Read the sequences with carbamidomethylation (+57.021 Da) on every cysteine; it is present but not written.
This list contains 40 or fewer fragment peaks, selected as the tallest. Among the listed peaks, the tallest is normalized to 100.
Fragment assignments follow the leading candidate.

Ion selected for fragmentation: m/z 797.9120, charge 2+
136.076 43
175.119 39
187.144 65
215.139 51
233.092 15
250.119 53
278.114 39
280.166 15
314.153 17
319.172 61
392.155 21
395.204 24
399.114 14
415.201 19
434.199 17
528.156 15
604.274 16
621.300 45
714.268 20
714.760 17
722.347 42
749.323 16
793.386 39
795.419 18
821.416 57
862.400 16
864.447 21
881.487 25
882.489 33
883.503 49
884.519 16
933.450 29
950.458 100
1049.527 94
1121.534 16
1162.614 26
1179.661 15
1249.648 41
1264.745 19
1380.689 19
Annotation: 175.119 y(1) +R, 395.204 y(3) +GY, 621.300 y(5) +PE, 722.347 y(6) +T, 821.416 y(7) +V, 950.458 y(8) +E, 1049.527 y(9) +V, 1162.614 y(10) +L, 1249.648 y(11) +S, 1380.689 y(12) +M, 215.139 b(2) +TL, 604.274 y(5)-17, 415.201 b(4)-18, 187.144 a(2), 136.076 immonium Y
Ranked matches:
* TLMSLVEVTPEGYR - 0.99
Elemental formula: C70H115N17O23S
Backbone bonds with an ion: 10 of 13
Observed mass: 1593.809 Da
Order taken from the database: T1-L2, P10-E11, G12-Y13

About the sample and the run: Sampled organism(s): Moorella thermoacetica ATCC 39073. Cleaved with trypsin. How were the spectra acquired? On Orbitrap Fusion Lumos, using HCD.